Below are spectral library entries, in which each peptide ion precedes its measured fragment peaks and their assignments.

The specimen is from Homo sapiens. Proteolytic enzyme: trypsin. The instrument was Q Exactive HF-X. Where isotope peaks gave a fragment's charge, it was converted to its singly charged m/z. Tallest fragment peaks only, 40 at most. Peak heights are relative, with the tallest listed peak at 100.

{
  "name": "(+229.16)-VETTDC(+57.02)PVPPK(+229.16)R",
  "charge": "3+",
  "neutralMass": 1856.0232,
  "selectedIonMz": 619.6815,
  "msms": [[101.071, 8], [102.055, 5, "immonium E"], [110.072, 7], [133.043, 11, "immonium C(cam)"], [159.077, 5], [169.134, 6], [173.150, 6], [175.119, 13, "y1"], [186.153, 5], [188.160, 5], [230.171, 100, "tag ion"], [301.245, 7, "a1"], [313.245, 6], [329.239, 6, "b1"], [330.271, 5], [357.160, 5, "int C(+57.02)PV"], [376.277, 36], [386.261, 6], [447.314, 23], [458.282, 8, "b2"], [559.329, 5, "b3"], [709.458, 17, "y4-17"], [726.484, 33, "y4"], [775.406, 27, "b5"], [922.606, 9, "y6"], [925.511, 7], [935.437, 13, "b6"], [1082.637, 37, "y7"], [1187.775, 39], [1682.890, 5], [1699.909, 19], [1702.918, 10], [1816.079, 6], [1857.035, 38, "parent"], [1931.122, 6], [1932.121, 14], [1973.202, 18], [2059.250, 10], [2070.219, 4], [2087.243, 38]]
}
Confidence in the match: almost certain, 99%

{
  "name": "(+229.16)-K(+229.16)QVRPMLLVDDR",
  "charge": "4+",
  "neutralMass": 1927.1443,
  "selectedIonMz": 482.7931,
  "msms": [[110.071, 19], [112.087, 10, "immonium R-17"], [136.076, 11], [158.093, 12, "y1-17"], [175.119, 84, "y1"], [230.171, 61, "tag ion"], [279.171, 12], [290.147, 100, "y2"], [301.208, 13], [376.277, 17], [414.292, 11], [442.324, 22], [504.242, 11, "y4"], [513.362, 11], [571.366, 14], [617.327, 13, "y5"], [685.501, 22], [715.488, 17, "b2"], [785.521, 14], [882.574, 49], [953.632, 37, "b4-17"], [1029.684, 25], [1050.684, 15, "b5-17"], [1170.756, 18, "a6"], [1181.726, 14, "b6-17"], [1198.752, 16, "b6"], [1283.841, 47, "a7"], [1291.806, 11], [1294.810, 12, "b7-17"], [1311.838, 30, "b7"], [1396.927, 31], [1425.924, 34], [1446.923, 30], [1481.893, 10], [1483.898, 18], [1640.019, 42], [1755.050, 12], [1773.038, 41], [1929.157, 40], [2209.454, 10]]
}
Confidence in the match: almost certain, 98%

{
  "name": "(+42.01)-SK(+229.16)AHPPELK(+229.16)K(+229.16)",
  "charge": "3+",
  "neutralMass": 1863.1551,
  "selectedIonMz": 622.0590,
  "msms": [[101.071, 18], [110.071, 43, "immonium H"], [143.046, 12], [145.061, 15], [175.119, 29], [186.088, 17], [199.108, 12], [217.082, 27], [230.171, 74, "tag ion"], [255.146, 25], [266.125, 13], [272.172, 39], [274.120, 44], [301.208, 16], [302.114, 25], [376.277, 15, "y1"], [400.231, 13], [415.183, 34], [429.267, 23], [442.242, 24], [487.309, 16, "b2"], [530.315, 13], [537.291, 23], [558.346, 34, "b3"], [587.336, 18], [656.358, 13], [667.411, 34, "a4"], [674.369, 14], [695.406, 34, "b4"], [713.379, 13], [738.316, 28], [788.412, 27], [859.449, 12], [942.464, 15], [974.477, 48], [1014.651, 24], [1072.715, 29, "y5"], [1169.769, 93, "y6"], [1179.551, 100], [1707.042, 46]]
}
Confidence in the match: almost certain, 99%